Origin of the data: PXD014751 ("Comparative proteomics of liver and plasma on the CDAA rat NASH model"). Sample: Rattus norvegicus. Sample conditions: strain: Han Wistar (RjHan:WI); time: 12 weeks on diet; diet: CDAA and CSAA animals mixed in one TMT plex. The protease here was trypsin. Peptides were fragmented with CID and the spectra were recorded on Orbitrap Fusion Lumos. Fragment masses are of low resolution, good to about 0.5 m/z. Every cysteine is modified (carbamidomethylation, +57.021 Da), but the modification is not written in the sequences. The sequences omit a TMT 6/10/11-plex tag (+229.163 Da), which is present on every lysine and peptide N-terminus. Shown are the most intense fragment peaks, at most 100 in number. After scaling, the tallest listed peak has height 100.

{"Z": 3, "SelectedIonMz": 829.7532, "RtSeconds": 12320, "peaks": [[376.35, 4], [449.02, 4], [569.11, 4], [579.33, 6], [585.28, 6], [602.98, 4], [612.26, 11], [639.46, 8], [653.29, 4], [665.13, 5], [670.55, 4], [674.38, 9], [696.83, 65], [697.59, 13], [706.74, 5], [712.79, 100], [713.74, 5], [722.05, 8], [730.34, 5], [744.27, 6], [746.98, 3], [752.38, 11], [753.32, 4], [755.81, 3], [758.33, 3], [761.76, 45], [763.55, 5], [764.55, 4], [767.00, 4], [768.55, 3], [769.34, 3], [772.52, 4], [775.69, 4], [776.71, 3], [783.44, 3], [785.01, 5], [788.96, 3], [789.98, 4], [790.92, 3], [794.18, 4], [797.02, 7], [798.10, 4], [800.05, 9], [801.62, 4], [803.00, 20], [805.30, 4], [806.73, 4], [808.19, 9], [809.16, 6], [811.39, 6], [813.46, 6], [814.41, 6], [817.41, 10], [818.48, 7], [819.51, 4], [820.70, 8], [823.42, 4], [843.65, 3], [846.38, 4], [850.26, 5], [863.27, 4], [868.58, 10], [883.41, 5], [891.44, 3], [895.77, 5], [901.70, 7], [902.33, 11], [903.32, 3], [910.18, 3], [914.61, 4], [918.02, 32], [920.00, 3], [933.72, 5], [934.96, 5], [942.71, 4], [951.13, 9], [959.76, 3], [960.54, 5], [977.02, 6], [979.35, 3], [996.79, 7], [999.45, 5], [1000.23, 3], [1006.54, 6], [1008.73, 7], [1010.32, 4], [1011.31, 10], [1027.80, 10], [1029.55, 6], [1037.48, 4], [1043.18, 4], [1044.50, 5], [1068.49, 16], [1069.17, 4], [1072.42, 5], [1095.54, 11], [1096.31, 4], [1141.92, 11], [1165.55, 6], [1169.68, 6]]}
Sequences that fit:
1. NPQTHLKDPDMVWDFW (confidence 99%)
Theoretical neutral mass: 2486.2458 Da; Precursor error: -3.2 ppm; Cleavages seen: 8 of 15; Observed mass: 2486.238 Da
Fragment annotation: b7^2+ 639.46; b13^3+ 674.38; b8^2+ 696.83; b14^3+ 712.79; y5 752.38; y5 13C 753.32; b15^3+ 761.76; b10^2+ 803.00; b11^2+ 868.58; y6 883.41; b12^2+ 918.02; y13-H2O^2+ 951.13; b13^2+ 1011.31; b14^2+ 1068.49; y8 1095.54; b15^2+ 1141.92